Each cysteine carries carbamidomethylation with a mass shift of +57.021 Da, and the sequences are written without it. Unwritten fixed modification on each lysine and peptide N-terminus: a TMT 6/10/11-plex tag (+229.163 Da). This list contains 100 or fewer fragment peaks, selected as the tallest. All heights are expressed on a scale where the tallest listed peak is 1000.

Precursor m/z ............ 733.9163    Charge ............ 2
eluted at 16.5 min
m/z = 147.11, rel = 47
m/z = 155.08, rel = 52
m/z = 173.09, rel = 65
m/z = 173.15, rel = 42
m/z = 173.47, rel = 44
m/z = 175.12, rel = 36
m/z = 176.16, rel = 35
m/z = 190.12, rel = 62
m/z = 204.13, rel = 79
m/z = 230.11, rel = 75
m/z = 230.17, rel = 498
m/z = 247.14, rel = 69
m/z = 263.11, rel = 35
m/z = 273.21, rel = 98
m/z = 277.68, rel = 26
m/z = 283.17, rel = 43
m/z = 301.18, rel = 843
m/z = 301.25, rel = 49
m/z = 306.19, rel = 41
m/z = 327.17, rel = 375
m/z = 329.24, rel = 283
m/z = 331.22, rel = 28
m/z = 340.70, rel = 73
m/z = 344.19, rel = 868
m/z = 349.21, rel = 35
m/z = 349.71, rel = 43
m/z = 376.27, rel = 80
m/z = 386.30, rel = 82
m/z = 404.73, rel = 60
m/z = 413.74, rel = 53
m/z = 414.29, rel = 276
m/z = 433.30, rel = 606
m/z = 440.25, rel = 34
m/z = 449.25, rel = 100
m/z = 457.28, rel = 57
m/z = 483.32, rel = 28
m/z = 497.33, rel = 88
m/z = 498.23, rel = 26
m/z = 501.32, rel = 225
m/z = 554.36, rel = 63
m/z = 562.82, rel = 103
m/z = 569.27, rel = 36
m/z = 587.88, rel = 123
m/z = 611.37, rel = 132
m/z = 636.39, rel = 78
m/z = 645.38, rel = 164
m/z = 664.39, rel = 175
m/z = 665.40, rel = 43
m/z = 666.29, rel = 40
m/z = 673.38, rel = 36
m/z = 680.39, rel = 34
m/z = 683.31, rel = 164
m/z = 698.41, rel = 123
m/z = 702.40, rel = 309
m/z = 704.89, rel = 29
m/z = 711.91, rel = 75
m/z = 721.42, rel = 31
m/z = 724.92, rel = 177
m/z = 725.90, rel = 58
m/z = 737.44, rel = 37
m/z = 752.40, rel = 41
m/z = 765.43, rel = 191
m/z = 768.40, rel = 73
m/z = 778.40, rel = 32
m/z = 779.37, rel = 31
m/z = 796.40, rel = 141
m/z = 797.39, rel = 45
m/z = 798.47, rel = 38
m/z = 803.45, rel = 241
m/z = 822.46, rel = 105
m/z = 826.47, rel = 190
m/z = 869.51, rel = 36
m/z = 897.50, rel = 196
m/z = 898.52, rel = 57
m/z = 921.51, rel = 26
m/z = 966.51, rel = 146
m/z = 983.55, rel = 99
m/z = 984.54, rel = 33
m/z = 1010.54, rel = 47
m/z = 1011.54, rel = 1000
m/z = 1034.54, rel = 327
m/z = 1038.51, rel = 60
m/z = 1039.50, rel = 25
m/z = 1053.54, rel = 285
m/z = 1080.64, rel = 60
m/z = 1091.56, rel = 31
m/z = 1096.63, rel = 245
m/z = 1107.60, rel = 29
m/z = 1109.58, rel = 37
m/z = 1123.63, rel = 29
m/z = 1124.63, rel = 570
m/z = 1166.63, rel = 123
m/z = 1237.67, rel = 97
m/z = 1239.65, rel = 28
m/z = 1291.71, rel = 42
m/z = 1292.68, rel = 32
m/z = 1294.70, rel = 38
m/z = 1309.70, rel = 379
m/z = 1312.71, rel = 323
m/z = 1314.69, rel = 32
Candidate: AISYTGPN(+0.98)GK - secure, 99%
Modifications: deamidation on N8 | Monoisotopic mass: 1465.8182 Da | Precursor mass error: -0.1 ppm | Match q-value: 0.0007 | Precursor neutral mass: 1465.818 Da | Order taken from the database: P7-N8
Peak annotations: 230.17: intact tag; 273.21: a1; 376.27: y1; 386.30: a2; 414.29: b2; 433.30: y2; 483.32: b3-H2O; 501.32: b3; 636.39: a4; 645.38: y4; 664.39: b4; 702.40: y5; 724.92: parent-H2O++; 737.44: a5; 765.43: b5; 803.45: y6; 822.46: b6; 966.51: y7; 1034.54: b8; 1053.54: y8; 1091.56: b9; 1166.63: y9

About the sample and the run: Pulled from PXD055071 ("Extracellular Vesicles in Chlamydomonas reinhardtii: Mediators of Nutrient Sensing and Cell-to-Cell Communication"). The sample originates from Chlamydomonas reinhardtii. Sample details: material: extracellular vesicles from culture medium. Proteolysis was carried out with trypsin. Fragmentation by HCD; spectra measured on Orbitrap Fusion.